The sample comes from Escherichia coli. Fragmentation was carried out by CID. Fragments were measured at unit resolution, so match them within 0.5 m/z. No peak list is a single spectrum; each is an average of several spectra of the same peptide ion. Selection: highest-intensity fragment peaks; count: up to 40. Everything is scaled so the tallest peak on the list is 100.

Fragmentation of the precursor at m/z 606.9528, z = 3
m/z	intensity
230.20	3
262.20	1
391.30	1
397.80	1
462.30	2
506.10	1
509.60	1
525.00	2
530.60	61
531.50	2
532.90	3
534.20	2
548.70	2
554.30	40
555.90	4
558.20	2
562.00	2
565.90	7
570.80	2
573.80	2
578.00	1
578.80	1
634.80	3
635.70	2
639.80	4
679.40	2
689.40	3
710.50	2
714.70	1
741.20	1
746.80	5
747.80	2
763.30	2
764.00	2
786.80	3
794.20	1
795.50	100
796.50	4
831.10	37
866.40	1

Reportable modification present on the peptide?
Yes. Modification(s): oxidation on M12.

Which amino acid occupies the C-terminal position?
Arginine, symbol R.

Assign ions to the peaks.
462.30 (y4) | 639.80 (y11²⁺) | 689.40 (y12²⁺ +V) | 746.80 (y13²⁺ +D) | 795.50 (y14²⁺ +P) | 530.60 (y14³⁺) | 831.10 (y15²⁺ +A) | 554.30 (y15³⁺) | 230.20 (b3 +SAA) | 679.40 (b13²⁺) | 634.80 (b12-H2O²⁺)

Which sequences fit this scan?
SAAPDVYHLANM(ox)AAESR
Chance of being right: 99%

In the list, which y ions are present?
y4, y11, y12, y13, y14 and y15.